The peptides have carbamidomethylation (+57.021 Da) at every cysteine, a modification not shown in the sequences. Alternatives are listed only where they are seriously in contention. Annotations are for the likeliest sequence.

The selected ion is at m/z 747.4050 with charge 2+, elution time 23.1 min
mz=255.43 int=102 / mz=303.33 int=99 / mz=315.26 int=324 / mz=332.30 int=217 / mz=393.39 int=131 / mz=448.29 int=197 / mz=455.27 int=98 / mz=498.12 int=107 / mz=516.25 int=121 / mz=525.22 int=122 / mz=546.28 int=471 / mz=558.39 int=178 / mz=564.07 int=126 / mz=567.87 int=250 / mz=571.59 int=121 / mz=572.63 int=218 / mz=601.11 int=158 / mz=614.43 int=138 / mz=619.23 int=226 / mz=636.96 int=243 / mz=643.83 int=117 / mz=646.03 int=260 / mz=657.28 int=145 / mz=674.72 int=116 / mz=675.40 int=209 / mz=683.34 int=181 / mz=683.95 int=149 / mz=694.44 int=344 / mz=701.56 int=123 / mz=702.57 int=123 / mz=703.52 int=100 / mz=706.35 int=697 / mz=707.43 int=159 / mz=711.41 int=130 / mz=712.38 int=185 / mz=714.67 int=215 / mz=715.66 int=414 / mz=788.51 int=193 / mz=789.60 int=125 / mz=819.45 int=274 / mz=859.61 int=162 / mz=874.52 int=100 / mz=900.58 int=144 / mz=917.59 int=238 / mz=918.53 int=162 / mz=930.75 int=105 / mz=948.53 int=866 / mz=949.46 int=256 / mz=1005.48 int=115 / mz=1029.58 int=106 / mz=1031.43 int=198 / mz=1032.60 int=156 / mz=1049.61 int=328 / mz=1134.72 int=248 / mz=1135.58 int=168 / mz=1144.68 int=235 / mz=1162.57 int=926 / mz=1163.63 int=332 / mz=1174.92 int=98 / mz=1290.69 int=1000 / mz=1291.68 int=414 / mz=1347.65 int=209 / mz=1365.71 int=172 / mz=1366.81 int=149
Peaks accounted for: 303.33 [b2-NH3] | 332.30 [y3] | 448.29 [b3] | 546.28 [y5] | 646.03 [b10 2+] | 675.40 [y6] | 706.35 [b5] | 707.43 [b5 M+1] | 788.51 [y7] | 789.60 [y7 M+1] | 819.45 [b6] | 900.58 [y8-NH3] | 917.59 [y8] | 918.53 [y8 M+1] | 948.53 [b7] | 949.46 [b7 M+1] | 1029.58 [y9-NH3] | 1031.43 [b8-H2O] | 1032.60 [b8-H2O M+1] | 1049.61 [b8] | 1144.68 [b9-H2O] | 1162.57 [b9] | 1163.63 [b9 M+1] | 1290.69 [b10] | 1291.68 [b10 M+1] | 1347.65 [b11]
Top candidate: YRKEELETLQGK
Probability correct: 99%
Other possibilities: none
Theoretical neutral mass: 1492.7886 Da
Mass error: +4.6 ppm
Matched intensity: 57%
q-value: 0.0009
Order taken from the database: Y1-K3

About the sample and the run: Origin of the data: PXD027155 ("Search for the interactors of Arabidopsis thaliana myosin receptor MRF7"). The sample was prepared from Arabidopsis thaliana. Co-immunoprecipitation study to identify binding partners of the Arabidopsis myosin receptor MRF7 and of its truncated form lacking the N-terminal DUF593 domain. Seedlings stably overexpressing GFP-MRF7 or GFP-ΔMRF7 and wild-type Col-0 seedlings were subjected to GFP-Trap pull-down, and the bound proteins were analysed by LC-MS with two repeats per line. Recorded for this sample: strain: Col-0; material: whole seedlings; genotype: wild type; treatment: GFP-Trap pull-down; time: 2 weeks; medium: half-strength MS agar; extract: GFP-Trap co-immunoprecipitate, in-gel trypsin digest. The protein sample was treated with trypsin for digestion. How were the spectra acquired? On LTQ Orbitrap Velos, using CID. Fragment masses are of low resolution, good to about 0.5 m/z.